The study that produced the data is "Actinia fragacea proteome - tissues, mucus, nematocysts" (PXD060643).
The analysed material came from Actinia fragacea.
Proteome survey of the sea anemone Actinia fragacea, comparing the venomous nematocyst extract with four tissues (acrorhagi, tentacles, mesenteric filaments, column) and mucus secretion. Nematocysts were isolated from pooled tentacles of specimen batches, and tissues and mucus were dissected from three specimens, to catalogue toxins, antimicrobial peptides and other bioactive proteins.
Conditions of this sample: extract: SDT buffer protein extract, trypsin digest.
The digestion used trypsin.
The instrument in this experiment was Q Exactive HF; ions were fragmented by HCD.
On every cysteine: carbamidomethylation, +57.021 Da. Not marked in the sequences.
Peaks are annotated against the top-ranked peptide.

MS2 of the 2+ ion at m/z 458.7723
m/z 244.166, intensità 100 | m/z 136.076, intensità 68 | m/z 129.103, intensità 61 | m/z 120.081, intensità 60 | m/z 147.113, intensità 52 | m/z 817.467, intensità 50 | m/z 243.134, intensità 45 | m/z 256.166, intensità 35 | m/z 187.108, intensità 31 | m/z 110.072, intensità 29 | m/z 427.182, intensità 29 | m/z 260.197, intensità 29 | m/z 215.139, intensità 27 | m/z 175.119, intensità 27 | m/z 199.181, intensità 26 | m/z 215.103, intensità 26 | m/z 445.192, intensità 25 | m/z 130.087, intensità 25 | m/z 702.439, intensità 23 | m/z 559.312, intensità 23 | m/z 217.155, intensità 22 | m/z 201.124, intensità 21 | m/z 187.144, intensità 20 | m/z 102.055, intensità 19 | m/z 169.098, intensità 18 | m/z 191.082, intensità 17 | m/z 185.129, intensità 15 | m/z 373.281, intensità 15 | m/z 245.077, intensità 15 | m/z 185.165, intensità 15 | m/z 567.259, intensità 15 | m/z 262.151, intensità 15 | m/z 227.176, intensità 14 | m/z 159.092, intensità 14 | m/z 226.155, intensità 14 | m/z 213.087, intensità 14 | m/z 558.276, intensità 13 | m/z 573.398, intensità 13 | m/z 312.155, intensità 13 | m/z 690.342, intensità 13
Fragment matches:
ion	m/z
y1-H2O	129.103
y1	147.113
y7	817.467
a2	187.108
b4-H2O	427.182
y2	260.197
b2	215.103
b4	445.192
y1-NH3	130.087
y6	702.439
imm E	102.055
y3	373.281
y5	573.398
Peptide candidates:
1. VDETVIIK - 0.99
Modifications: none
Molecular formula: C41H73N9O14
Calculated monoisotopic mass: 915.5277 Da
Precursor error: +2.6 ppm
Intensity explained: 36%
Backbone bonds with an ion: 7 of 7
Observed mass: 915.530 Da
Specificity: one end was not made by the enzyme
Residues whose order the peaks leave open: none